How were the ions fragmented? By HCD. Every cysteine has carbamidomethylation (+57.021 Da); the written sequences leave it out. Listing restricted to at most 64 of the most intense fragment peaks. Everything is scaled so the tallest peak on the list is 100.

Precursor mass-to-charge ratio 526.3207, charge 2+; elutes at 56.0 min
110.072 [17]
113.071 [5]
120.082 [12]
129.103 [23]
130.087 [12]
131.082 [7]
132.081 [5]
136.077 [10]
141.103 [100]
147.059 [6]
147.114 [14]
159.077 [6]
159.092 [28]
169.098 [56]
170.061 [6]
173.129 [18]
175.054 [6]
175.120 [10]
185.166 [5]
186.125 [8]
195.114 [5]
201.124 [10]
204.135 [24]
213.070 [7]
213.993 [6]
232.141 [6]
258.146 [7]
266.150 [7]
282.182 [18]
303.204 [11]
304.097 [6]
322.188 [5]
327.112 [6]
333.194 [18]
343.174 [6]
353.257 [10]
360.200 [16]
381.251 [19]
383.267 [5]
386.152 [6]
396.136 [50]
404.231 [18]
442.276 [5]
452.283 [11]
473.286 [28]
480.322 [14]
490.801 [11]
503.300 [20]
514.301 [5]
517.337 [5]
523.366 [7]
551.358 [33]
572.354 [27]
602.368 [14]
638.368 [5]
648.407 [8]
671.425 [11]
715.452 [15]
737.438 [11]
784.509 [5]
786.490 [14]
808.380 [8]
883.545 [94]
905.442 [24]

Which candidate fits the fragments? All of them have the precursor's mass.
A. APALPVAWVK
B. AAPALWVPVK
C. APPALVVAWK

It's C: APPALVVAWK. The matched b and y ions number 7 for A, 2 for B and 13 for C.

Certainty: secure
Annotated peaks: 129.103 y1-H2O, 130.087 y1-NH3, 141.103 a2, 147.114 y1, 159.092 W immonium, 169.098 b2, 195.114 internal-PP, 266.150 b3, 282.182 internal-PAL, 333.194 y2, 381.251 internal-PALV, 383.267 internal-ALVV, 404.231 y3, 442.276 y8++, 480.322 internal-PALVV, 490.801 y9++, 503.300 y4, 551.358 internal-PALVVA, 602.368 y5, 648.407 b7, 715.452 y6, 786.490 y7, 883.545 y8